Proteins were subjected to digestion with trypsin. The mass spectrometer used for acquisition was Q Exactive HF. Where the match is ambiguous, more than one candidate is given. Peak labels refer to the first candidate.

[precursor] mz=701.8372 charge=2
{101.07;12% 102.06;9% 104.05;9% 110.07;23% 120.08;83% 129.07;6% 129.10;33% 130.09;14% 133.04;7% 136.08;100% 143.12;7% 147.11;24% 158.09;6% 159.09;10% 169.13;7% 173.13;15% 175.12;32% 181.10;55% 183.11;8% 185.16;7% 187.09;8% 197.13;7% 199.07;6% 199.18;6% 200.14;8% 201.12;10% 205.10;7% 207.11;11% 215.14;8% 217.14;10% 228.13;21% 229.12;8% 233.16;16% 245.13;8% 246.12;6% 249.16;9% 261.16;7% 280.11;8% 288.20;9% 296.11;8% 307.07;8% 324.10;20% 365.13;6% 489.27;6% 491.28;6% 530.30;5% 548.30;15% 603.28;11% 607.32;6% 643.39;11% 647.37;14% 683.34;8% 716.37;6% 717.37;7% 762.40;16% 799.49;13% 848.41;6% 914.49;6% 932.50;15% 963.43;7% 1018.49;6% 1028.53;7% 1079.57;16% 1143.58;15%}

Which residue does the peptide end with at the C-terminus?
Residue: lysine (K).

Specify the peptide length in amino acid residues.
Its length is 13 residues.

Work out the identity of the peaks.
y1 (147.11) | y5 (491.28) | y6 (548.30) | y7 (647.37) | y8 (762.40) | y10 (932.50) | y11 (1079.57) | b2 (324.10) | y1-H2O (129.10) | y1-NH3 (130.09) | y10-H2O (914.49) | a2 (296.11) | internal C[Carbamidomethyl]FG (365.13) | imm(F) (120.08) | imm(C(cam)) (133.04) | imm(Y) (136.08)

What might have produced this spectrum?
YC[Carbamidomethyl]FGIDVGGTSVK
Reliability: 0.99
Could also be: none in contention

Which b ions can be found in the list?
b2.